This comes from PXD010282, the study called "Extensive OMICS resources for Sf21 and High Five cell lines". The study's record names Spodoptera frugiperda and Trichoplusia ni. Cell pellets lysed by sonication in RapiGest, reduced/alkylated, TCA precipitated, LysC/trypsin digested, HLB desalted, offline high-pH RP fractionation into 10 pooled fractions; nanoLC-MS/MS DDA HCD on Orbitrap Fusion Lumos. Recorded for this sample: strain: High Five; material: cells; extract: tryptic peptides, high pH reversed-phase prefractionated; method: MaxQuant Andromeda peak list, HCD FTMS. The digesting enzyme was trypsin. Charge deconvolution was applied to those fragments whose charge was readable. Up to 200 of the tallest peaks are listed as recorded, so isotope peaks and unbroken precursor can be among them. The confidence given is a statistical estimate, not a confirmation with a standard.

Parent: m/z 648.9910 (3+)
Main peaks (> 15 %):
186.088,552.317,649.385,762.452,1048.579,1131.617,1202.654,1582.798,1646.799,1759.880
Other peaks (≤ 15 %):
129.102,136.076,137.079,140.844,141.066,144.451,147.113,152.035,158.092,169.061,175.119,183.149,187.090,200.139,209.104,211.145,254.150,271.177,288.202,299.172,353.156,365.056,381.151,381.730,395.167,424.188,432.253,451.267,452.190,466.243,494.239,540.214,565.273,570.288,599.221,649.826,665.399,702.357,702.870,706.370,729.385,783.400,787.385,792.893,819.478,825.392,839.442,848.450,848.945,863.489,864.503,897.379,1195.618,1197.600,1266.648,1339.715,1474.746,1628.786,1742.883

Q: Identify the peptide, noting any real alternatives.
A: ANIGDAHAM[+15.9949]GQTPITYIR
Match confidence: 99%
Competing matches: -

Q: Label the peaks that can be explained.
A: 136.076 -> Y immonium | 158.092 -> a2 | 169.061 -> b2-NH3 | 175.119 -> y1 | 183.149 -> int PI-CO | 186.088 -> b2 | 187.090 -> b2 isotope | 209.104 -> int AH | 211.145 -> int PI | 271.177 -> a3 | 288.202 -> y2 | 299.172 -> b3 | 381.151 -> int GDAH | 381.730 -> y6++ | 395.167 -> int DAHA | 432.253 -> y7++ | 451.267 -> y3 | 552.317 -> y4 | 665.399 -> y5 | 702.357 -> y12++ | 762.452 -> y6 | 1048.579 -> y9 | 1131.617 -> y10-CH4SO | 1195.618 -> y10 | 1202.654 -> y11-CH4SO | 1266.648 -> y11 | 1339.715 -> y12-CH4SO | 1474.746 -> y13 | 1582.798 -> y15-CH4SO | 1628.786 -> y15-H2O | 1646.799 -> y15 | 1759.880 -> y16